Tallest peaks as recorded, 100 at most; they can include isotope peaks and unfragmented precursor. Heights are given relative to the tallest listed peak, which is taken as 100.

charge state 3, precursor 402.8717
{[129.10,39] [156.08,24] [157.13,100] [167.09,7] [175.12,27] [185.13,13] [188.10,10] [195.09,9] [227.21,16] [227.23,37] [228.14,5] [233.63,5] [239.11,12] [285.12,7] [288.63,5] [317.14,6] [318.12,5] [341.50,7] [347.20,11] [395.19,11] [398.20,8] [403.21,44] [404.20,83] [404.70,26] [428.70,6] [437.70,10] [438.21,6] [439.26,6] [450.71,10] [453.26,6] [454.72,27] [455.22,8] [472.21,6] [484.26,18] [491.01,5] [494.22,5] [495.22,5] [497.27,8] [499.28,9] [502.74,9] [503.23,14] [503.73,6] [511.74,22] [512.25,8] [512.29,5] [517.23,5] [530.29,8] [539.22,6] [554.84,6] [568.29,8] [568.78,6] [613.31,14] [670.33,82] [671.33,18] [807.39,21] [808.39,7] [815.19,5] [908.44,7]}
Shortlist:
- ALNTHGEHTAR | 99%
Modified residues: none
Formula: C49H79N19O17
Precursor mass error: +2.6 ppm
Explained intensity: 53%
Bond coverage: 9 of 10
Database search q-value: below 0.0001
From protein: Basement membrane-specific heparan sulfate proteoglycan core protein isoform X1 (hspg2, A0A8M9PWV8)
Position in protein: 2094-2104
Measured neutral mass: 1205.593 Da
Order not fixed by the main ion series: T9-A10
What each peak is:
157.13	a2
670.33	y6
454.72	y8++
175.12	y1
511.74	y9++
807.39	y7
671.33	y6 M+1
484.26	y4
503.23	y9-NH3++
613.31	y5
185.13	b2
239.11	internal-TH
395.19	y7-H2O++
347.20	y3
502.74	y9-H2O++
195.09	internal-HG
512.25	y9++ M+1
568.29	y10++
455.22	y8++ M+1
808.39	y7 M+1
908.44	y8
167.09	internal-HG-CO
341.50	y9+++
568.78	y10++ M+1
503.73	y9-NH3++ M+1
228.14	internal-LN
233.63	y4-H2O++

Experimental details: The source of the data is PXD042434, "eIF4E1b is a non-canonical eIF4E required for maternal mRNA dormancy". In terms of species, the sample is from Danio rerio. The sample was digested using trypsin. Fragmentation mode: HCD.